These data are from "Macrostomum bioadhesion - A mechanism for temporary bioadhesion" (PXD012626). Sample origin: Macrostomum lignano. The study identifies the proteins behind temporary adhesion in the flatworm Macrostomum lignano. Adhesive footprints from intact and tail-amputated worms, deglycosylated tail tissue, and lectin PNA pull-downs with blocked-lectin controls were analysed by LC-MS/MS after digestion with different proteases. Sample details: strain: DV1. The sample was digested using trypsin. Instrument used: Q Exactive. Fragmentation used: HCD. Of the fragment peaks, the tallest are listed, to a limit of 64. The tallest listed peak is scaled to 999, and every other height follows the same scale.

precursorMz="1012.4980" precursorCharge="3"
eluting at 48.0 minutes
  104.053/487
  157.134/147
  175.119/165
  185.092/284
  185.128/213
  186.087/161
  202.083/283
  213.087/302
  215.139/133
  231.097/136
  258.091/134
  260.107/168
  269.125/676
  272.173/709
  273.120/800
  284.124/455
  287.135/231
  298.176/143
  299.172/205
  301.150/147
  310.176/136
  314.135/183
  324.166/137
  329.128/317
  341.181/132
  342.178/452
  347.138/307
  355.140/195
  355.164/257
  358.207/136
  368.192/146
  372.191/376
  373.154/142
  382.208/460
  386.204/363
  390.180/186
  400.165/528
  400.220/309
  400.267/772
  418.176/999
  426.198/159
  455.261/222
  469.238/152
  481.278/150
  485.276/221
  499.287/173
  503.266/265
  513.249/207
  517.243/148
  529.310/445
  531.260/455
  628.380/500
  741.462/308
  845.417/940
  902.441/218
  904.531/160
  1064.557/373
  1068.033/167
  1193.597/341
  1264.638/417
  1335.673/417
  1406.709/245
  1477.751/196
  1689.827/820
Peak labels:
y1: 175.119
y2: 272.173
y3: 400.267
y4: 529.310
y5: 628.380
y6: 741.462
y7: 904.531
y8: 1064.557
y9: 1193.597
y10: 1264.638
y11: 1335.673
y12: 1406.709
y13: 1477.751
y15: 1689.827
y15^2: 845.417
b3: 260.107
b4: 347.138
b5: 418.176
b6: 531.260
b10: 902.441
b4-H2O: 329.128
b5-H2O: 400.165
b6-H2O: 513.249
a5: 390.180
a6: 503.266
internal AI-CO: 157.134
internal PD-CO: 185.092
internal AI: 185.128
internal NA: 186.087
internal SN: 202.083
internal PD: 213.087
internal IT: 215.139
internal TE: 231.097
internal SNA: 273.120
internal PDA: 284.124
internal NAI: 299.172
internal VSN: 301.150
internal PDAA: 355.164
internal VSNA: 372.191
internal SNAI: 386.204
internal NAIT: 400.220
internal PDAAA: 426.198
imm. M: 104.053
Best hit: AGMSAIVSNAITTEPDAAAAEC(+57.02)YIVEKPR
ID confidence: 99%
Modifications: carbamidomethylation on C22
Molecular formula: C129H211N35O45S2
Calculated mass: 3034.4740 Da
Mass error: -0.6 ppm
Matched intensity: 78%
Cleavages seen: 19 of 28
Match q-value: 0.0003